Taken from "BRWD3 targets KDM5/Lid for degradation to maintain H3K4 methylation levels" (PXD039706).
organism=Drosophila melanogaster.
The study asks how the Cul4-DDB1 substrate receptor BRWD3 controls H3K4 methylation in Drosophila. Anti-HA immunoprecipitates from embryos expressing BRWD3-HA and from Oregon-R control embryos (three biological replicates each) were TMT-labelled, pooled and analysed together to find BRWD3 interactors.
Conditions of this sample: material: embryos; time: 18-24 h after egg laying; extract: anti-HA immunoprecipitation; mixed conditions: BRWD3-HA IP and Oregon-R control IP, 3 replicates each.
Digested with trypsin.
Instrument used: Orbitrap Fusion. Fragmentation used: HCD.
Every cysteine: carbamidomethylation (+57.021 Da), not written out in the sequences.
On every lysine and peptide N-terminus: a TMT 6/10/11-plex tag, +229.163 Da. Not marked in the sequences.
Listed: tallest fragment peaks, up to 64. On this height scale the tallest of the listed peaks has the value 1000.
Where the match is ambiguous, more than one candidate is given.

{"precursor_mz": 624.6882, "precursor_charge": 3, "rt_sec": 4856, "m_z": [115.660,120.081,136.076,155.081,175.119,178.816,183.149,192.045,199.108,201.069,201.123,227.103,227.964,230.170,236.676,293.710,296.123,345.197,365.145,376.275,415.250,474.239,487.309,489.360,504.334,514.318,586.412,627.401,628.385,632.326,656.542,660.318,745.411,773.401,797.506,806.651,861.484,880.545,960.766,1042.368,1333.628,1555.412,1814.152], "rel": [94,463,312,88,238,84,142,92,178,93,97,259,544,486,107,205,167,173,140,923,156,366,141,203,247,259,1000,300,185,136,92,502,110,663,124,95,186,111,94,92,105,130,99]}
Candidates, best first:
1. DEWLPESSLPIK (0.99)
PTMs: only the fixed ones | Chemical formula: C81[13C]8H140N16[15N]2O25 | Theoretical neutral mass: 1871.0446 Da | Matched intensity: 52% | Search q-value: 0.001 | Organism: Drosophila melanogaster | Precursor neutral mass: 1871.043 Da | Order taken from the database: P5-L9
Fragment matches: 586.412: y3; 376.275: y1; 773.401: b4; 660.318: b3; 230.170: cleaved tag; 474.239: b2; 227.103: int PE; 293.710: y3++; 489.360: y2; 199.108: int PE-CO; 345.197: b1; 632.326: a3; 745.411: a4; 201.123: int SL